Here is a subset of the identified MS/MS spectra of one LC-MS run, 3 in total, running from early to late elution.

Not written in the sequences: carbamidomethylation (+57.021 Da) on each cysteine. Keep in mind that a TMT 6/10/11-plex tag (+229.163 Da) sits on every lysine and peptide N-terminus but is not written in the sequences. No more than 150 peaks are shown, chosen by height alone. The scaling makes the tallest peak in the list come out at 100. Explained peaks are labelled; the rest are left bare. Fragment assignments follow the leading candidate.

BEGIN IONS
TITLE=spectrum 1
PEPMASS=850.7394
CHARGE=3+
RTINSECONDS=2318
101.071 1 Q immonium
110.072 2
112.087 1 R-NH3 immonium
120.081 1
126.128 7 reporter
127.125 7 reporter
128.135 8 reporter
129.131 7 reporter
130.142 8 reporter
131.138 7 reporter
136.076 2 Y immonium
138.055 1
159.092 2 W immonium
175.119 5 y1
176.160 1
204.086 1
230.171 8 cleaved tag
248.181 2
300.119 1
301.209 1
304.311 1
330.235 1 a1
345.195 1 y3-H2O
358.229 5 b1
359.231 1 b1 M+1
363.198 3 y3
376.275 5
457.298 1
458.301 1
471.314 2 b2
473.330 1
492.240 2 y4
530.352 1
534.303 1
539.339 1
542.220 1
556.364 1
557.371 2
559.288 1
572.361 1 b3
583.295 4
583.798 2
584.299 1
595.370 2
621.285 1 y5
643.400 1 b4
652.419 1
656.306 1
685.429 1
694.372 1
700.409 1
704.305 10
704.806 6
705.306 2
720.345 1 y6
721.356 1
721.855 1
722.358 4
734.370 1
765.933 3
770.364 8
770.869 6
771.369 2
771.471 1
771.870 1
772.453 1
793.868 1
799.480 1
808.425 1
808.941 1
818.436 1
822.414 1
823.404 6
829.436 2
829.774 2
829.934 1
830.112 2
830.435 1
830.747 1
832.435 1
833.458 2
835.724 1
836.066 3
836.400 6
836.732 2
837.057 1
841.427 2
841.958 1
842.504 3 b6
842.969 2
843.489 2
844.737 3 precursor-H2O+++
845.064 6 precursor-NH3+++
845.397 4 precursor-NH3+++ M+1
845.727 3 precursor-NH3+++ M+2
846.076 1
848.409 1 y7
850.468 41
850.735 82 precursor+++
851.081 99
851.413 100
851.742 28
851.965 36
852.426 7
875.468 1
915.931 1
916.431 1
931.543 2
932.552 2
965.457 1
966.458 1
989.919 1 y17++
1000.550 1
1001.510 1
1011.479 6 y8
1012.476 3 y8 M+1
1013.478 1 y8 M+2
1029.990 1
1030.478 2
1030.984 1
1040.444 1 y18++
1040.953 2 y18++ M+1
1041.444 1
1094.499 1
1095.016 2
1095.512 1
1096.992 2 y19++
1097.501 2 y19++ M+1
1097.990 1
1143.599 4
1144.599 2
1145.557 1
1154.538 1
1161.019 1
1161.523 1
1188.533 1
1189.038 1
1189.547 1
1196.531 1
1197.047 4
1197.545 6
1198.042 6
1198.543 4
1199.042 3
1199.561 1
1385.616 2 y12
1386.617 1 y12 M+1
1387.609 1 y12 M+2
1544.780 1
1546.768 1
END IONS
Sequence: QITAQAWDGTTDYQVEETSR, carrying a sodium ion in place of a proton (+21.982 Da) at an undetermined site
P(correct): 90%
Neutral mass: 2549.196 Da

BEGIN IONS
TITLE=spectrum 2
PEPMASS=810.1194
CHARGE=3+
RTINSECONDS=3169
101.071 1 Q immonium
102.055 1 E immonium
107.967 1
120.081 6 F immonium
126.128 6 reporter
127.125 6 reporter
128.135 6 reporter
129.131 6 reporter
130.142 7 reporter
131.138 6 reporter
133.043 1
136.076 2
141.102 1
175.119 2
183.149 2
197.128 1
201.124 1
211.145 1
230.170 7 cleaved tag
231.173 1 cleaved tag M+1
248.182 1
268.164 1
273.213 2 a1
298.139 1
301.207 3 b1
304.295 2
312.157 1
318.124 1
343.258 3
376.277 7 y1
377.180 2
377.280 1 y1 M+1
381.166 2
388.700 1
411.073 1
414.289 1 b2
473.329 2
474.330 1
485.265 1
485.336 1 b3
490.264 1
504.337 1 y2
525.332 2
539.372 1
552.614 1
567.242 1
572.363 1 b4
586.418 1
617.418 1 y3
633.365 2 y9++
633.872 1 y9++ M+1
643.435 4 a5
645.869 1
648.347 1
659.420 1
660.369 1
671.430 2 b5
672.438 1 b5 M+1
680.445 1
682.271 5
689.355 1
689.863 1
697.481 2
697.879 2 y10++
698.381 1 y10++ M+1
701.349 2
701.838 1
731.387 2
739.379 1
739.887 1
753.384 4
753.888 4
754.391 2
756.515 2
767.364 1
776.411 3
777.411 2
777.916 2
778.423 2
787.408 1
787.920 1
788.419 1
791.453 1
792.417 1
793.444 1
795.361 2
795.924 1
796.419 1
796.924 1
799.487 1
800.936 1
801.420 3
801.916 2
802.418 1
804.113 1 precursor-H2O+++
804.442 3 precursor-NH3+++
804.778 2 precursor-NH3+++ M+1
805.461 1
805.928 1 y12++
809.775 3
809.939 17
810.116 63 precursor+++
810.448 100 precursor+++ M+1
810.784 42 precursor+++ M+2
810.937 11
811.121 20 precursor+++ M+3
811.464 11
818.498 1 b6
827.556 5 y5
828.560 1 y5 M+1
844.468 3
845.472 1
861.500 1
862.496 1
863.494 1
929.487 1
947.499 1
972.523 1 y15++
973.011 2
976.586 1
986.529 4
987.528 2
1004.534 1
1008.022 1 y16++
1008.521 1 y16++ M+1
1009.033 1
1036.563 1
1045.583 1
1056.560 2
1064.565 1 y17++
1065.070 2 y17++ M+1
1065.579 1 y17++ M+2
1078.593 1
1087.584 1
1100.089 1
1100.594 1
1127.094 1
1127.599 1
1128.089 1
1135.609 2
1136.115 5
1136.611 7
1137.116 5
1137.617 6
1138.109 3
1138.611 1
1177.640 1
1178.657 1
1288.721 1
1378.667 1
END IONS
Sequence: ALASVFSEESELSPLLQK with a sodium ion in place of a proton (+21.982 Da) (unlocalised)
P(correct): 90%
Neutral mass: 2427.336 Da

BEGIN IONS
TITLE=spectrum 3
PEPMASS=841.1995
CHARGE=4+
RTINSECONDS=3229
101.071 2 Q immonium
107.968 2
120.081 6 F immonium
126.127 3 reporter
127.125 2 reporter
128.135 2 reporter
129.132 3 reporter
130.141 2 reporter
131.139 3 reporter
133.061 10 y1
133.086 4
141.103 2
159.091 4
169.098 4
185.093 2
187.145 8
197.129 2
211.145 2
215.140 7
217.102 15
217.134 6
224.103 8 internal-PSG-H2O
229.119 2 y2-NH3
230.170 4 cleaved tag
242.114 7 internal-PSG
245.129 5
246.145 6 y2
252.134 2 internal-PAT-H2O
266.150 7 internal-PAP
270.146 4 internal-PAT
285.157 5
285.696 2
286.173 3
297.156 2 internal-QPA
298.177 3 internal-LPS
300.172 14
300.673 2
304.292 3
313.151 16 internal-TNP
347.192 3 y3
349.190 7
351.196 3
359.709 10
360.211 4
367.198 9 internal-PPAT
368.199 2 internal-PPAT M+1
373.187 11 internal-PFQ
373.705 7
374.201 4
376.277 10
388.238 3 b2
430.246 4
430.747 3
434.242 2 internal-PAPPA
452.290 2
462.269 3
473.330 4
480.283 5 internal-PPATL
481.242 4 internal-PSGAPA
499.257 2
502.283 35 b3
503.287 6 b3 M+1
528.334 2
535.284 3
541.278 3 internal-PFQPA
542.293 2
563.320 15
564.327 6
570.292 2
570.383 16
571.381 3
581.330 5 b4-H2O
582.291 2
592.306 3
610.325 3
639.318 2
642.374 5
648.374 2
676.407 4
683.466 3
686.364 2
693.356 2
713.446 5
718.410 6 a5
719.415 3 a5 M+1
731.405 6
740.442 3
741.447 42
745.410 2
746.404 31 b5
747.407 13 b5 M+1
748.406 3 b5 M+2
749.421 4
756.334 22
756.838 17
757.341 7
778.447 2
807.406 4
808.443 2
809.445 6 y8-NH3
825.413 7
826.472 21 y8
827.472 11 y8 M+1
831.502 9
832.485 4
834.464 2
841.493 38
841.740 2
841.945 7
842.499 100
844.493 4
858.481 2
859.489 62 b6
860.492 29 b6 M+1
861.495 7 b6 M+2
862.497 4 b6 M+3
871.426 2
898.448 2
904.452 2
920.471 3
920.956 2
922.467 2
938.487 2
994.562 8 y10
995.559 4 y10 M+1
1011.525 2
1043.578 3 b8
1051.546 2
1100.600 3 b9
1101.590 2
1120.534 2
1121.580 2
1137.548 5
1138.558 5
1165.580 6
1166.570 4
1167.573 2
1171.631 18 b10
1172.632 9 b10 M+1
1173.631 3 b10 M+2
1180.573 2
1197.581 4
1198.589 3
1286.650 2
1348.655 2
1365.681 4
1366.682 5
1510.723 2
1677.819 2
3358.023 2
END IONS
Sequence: ASNPFLPSGAPATGPSVTNPFQPAPPATLTLN
P(correct): 90%
Neutral mass: 3360.769 Da

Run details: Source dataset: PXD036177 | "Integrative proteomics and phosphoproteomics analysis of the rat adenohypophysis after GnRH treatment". This sample is of Rattus norvegicus origin. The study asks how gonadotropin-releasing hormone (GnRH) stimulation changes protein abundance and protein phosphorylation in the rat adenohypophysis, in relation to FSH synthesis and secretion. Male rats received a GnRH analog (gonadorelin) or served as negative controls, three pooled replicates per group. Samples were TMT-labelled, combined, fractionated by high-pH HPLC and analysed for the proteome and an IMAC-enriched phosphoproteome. Recorded for this sample: material: adenohypophysis; multiplexed conditions: negative control and GnRH (gonadorelin) treated. Digestion enzyme: trypsin. The measurements used Q Exactive HF as the mass spectrometer and HCD for fragmentation.